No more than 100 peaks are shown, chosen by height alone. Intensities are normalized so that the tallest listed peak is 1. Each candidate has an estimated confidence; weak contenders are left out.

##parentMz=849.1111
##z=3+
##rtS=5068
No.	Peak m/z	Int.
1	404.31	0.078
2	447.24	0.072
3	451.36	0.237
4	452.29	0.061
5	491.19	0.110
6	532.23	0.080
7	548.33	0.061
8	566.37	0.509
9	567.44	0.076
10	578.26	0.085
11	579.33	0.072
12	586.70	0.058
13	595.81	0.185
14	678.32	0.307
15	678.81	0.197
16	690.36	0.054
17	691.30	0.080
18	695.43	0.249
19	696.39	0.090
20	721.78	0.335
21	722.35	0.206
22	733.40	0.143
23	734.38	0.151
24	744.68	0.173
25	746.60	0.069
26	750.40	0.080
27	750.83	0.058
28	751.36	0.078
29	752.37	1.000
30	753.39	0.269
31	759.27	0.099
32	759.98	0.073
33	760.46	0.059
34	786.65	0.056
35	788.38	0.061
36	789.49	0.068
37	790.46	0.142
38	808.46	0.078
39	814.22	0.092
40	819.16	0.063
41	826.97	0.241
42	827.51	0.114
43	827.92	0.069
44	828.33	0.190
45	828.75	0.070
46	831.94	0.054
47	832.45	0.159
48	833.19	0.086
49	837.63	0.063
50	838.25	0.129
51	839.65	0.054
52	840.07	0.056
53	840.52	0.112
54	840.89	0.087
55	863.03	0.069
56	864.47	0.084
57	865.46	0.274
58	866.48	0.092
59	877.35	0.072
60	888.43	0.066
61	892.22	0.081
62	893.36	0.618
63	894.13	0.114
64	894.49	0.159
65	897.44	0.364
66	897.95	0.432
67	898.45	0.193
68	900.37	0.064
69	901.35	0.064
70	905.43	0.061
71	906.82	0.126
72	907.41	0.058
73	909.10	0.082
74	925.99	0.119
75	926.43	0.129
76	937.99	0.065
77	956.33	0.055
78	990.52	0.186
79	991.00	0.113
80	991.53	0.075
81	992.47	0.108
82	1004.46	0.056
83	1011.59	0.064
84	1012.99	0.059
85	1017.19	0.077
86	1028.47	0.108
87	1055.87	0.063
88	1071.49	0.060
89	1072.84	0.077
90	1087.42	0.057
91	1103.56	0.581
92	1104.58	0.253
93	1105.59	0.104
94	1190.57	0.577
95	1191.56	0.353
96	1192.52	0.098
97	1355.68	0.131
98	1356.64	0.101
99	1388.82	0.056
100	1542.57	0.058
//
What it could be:
- [TMTpro]-VQSNC[Carbamidomethyl]PLSPTEYLGEDK[TMTpro] [0.99]
Elemental formula: C98[13C]14H179N23[15N]4O37S
Monoisotopic mass: 2544.3027 Da
Precursor mass error: +3.4 ppm
Intensity explained: 60%
Bonds covered: 14 of 16
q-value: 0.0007
Precursor neutral mass: 2544.311 Da
Order not fixed by the main ion series: S3-N4, P9-T10
Marked peaks:
451.36	y1
566.37	y2
695.43	y3
752.37	y4
865.46	y5
1028.47	y6
1355.68	y9
678.32	y9(2+)
721.78	y10(2+)
826.97	y12(2+)
906.82	y13(2+)
1071.49	y16(2+)
404.31	b1
532.23	b2
733.40	b4
893.36	b5
990.52	b6
1103.56	b7
1190.57	b8
595.81	b8(2+)
1388.82	b10
759.27	b11(2+)
840.89	b12(2+)
897.95	b13(2+)
926.43	b14(2+)
548.33	y2-H2O
734.38	y4-H2O
1011.59	y6-NH3
750.40	b11-H2O(2+)
831.94	b12-H2O(2+)
888.43	b13-H2O(2+)
452.29	y1 M+1
567.44	y2 M+1
696.39	y3 M+1
753.39	y4 M+1
866.48	y5 M+1
1104.58	b7 M+1
1191.56	b8 M+1
1356.64	y9 M+1

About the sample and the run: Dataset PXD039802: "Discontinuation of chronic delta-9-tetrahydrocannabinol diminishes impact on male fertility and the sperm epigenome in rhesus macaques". Source species: Macaca mulatta. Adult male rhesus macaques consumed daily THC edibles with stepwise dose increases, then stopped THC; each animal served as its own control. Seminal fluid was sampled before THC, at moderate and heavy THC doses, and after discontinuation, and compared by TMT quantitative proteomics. Recorded for this sample: run type: fraction series; material: seminal fluid; mixed conditions: pre-THC, moderate THC, heavy THC and post-discontinuation samples plus pooled reference. Digestion of the proteins employed trypsin. What were the spectra measured on? Orbitrap Fusion. Fragment masses are of low resolution, good to about 0.5 m/z.